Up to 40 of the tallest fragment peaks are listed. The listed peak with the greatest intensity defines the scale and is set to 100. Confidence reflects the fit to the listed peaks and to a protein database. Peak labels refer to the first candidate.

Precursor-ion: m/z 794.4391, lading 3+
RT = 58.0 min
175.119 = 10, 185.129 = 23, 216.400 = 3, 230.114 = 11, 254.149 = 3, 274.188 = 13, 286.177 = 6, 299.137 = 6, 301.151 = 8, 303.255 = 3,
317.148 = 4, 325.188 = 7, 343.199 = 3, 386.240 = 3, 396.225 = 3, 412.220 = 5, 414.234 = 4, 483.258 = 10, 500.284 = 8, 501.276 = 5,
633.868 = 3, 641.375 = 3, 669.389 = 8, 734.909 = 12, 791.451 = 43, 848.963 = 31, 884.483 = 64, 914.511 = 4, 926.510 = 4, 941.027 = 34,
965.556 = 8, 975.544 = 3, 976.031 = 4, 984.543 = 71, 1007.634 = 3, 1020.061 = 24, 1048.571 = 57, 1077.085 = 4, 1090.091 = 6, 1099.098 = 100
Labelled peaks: y1 +R (175.119), y2 +V (274.188), y4 +PE (500.284), y7 +NQK(+56.03) (926.510), y9++ +K(+56.03)R (633.868), y10++ +A (669.389), y11++ +M (734.909), y12++ +I (791.451), y13++ +D (848.963), y14++ +A (884.483), y15++ +L (941.027), y16++ +S (984.543), y17++ +A (1020.061), y18++ +G (1048.571), y19++ +T (1099.098), b2 +AI (185.129), b3 +T (286.177), b4 +G (343.199), b5 +A (414.234), y16-H2O++ (975.544), y16-NH3++ (976.031), y19-H2O++ (1090.091), b4-H2O (325.188), b5-H2O (396.225), b6-H2O (483.258), a5 (386.240), int. TGA (230.114), int. TGAS (317.148)
Interpretation: AITGASLADIMAK(+56.03)RNQK(+56.03)PEVR (prob. 90%)
Mods: propionylation on K13 and propionylation on K17
Formula: C102H177N31O32S
Precursor error: +2.4 ppm
Intensity explained: 91%
Bond coverage: 15 of 20
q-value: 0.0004
Protein: Large ribosomal subunit protein eL24 (RPL24, P83731)
Protein positions: 81-101
Protein's organism: Homo sapiens

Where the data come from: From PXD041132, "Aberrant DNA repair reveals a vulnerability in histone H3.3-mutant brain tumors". The sample is from Homo sapiens. Experimental condition: strain: U2OS; material: cells (histone gel bands from total extract). For digestion, trypsin was used. The spectra come from Q Exactive HF, and fragmentation was by HCD.